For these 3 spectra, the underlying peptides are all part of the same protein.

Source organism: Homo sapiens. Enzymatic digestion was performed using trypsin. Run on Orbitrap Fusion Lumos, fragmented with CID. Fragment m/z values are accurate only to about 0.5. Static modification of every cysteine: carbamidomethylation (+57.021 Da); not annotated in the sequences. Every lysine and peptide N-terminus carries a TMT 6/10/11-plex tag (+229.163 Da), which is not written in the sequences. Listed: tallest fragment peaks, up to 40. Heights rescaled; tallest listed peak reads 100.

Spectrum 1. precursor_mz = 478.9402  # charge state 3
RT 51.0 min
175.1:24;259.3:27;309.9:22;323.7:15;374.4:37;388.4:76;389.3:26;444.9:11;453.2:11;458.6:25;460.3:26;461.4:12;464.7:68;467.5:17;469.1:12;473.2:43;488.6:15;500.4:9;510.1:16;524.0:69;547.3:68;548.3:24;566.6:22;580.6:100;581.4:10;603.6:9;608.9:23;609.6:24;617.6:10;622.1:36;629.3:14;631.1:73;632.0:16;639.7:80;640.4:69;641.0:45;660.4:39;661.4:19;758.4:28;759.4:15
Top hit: MREELSALTR (very high)
Fragment annotation: 175.1: y1 | 259.3: b2^2 | 323.7: b3^2 | 388.4: b4^2 | 444.9: b5^2 | 460.3: y4 | 473.2: precursor-H2O^3 | 524.0: b7^2 | 547.3: y5 | 548.3: y5 13C | 580.6: b8^2 | 622.1: b9-H2O^2 | 629.3: b3-NH3 | 631.1: b9^2 | 660.4: y6 | 661.4: y6 13C | 758.4: b4-NH3 | 759.4: b4-NH3 13C

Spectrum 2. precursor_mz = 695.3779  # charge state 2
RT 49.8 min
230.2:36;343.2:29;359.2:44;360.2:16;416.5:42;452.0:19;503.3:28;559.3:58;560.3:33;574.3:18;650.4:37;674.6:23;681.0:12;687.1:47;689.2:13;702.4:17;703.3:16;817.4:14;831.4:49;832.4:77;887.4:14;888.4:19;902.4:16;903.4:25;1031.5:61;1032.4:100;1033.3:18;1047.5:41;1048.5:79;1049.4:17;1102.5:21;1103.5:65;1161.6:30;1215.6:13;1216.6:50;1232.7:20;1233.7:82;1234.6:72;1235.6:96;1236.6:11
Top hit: LCAQEAEALR (very high)
Fragment annotation: 343.2: b1 | 359.2: y3 | 360.2: y3 13C | 503.3: b2 | 559.3: y5 | 574.3: b3 | 702.4: b4 | 831.4: b5 | 887.4: y8 | 902.4: b6 | 1031.5: b7 | 1047.5: y9 | 1102.5: b8 | 1215.6: b9

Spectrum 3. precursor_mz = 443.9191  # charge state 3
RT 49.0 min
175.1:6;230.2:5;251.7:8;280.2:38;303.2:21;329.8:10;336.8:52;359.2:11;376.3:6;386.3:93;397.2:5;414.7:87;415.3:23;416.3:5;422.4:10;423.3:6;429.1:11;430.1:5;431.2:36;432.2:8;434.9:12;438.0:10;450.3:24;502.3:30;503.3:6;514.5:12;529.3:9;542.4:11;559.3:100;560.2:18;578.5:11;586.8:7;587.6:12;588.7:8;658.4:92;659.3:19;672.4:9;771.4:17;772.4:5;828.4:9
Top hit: LDAELGAQQR (very high)
Fragment annotation: 175.1: y1 | 251.7: y4^2 | 280.2: y5^2 | 303.2: y2 | 329.8: b4^2 | 336.8: y6^2 | 386.3: b5^2 | 414.7: b6^2 | 431.2: y3 | 432.2: y3 13C | 438.0: precursor-H2O^3 | 450.3: b7^2 | 502.3: y4 | 503.3: y4 13C | 514.5: b8^2 | 529.3: b3 | 559.3: y5 | 560.2: y5 13C | 578.5: b9^2 | 658.4: b4 | 659.3: b4 13C | 672.4: y6 | 771.4: b5 | 772.4: b5 13C | 828.4: b6

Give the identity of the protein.
Synemin (SYNM, O15061).